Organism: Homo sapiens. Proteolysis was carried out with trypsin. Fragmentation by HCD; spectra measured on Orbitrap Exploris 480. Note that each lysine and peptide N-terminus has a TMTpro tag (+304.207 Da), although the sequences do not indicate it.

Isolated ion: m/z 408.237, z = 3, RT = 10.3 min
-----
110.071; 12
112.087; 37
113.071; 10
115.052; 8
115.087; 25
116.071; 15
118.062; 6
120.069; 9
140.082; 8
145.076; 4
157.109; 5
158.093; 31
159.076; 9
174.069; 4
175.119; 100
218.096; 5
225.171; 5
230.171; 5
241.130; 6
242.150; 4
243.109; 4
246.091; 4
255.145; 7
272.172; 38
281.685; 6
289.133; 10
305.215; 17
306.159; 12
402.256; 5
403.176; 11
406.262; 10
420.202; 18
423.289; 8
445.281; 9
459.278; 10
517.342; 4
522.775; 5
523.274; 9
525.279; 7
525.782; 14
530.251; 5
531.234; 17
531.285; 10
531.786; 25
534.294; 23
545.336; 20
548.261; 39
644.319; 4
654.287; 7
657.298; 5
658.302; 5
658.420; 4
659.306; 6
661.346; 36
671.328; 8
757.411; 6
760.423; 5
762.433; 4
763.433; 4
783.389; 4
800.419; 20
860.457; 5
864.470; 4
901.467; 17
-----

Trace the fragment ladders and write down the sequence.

At charge 3+, a precursor m/z of 408.237 gives a neutral mass of 1221.689 Da.

Reading the y ions from the C-terminus, with water plus a proton (19.018) as the start:
y1 175.119: +156.101 = R
y2 306.159: +131.040 = M
y3 420.202: +114.043 = N
y4 548.261: +128.059 = Q
y5 661.346: +113.085 = L/I
Delta mass, final y ion to intact peptide (MH+): 561.35 = a gap that may be R + T, after taking off the terminal +304.21 (this step gives no order)

Combined: [gap 561.35]LQNMR. These steps give only the mass of each gap. I and L are not distinguished.

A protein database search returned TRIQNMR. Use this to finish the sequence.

Gap 561.35 -> (tmtpro)-TR (561.356)
Whole peptide: calculated 1221.694 Da, measured 1221.689.

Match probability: 99%
Ions assigned: imm. R-NH3 at 112.087, y1-H2O at 157.109, y1-NH3 at 158.093, y1 at 175.119, int(NM-CO) at 218.096, int(IQ) at 242.150, int(QN) at 243.109, int(NM) at 246.091, b2 2+ at 281.685, y2-NH3 at 289.133, tag ion at 305.215, y2 at 306.159, b4 2+ at 402.256, y3-NH3 at 403.176, b1 at 406.262, y3 at 420.202, b5 2+ at 459.278, y4-H2O at 530.251, y4-NH3 at 531.234, b2-NH3 at 545.336, y4 at 548.261, y5-NH3 at 644.319, b3-NH3 at 658.420, y5 at 661.346, y6-NH3 at 800.419